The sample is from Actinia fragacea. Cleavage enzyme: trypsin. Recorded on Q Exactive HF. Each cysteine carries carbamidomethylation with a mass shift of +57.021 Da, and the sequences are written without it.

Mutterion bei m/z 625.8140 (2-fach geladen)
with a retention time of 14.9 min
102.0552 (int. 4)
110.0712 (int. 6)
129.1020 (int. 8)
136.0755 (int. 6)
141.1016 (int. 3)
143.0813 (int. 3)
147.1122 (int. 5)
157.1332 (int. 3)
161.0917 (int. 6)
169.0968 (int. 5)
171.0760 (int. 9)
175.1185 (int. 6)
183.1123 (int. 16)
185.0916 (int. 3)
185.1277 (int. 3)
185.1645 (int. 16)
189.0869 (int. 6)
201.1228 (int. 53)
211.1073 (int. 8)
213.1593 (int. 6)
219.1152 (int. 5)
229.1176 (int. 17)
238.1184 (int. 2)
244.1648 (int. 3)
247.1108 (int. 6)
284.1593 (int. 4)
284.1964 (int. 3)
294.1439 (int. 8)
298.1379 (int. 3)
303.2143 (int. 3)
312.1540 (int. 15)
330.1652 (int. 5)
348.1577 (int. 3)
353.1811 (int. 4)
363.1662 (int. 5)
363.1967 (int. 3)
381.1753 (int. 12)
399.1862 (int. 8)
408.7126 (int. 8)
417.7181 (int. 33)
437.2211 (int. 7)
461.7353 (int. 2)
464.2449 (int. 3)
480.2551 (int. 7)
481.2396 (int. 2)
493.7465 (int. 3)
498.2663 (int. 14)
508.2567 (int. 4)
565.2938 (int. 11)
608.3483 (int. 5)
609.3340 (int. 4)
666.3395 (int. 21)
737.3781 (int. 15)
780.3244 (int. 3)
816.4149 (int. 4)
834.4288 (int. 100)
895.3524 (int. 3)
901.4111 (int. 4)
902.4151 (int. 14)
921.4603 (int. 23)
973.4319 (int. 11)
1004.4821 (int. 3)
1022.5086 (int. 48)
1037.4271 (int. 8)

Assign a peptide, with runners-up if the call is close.
EVTSPATTTSTR
Assignment confidence: confident
Other candidates: none close

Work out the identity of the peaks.
175.12 [y1], 363.20 [y3], 464.24 [y4], 565.29 [y5], 666.34 [y6], 737.38 [y7], 834.43 [y8], 417.72 [y8^2], 921.46 [y9], 1022.51 [y10], 229.12 [b2], 330.17 [b3], 816.41 [y8-H2O], 408.71 [y8-H2O^2], 211.11 [b2-H2O], 312.15 [b3-H2O], 399.19 [b4-H2O], 102.06 [a1], 201.12 [a2], 141.10 [internal-PA-CO], 161.09 [internal-TS-CO], 169.10 [internal-PA], 171.08 [internal-TS-H2O], 185.09 [internal-SP], 189.09 [internal-TS]
Likely interfering peptide: VIAADGEM[Oxidation]NASR (2+), giving 213.16 [b2], 284.20 [b3], 780.32 [y7], 895.35 [y8], 1037.43 [y10]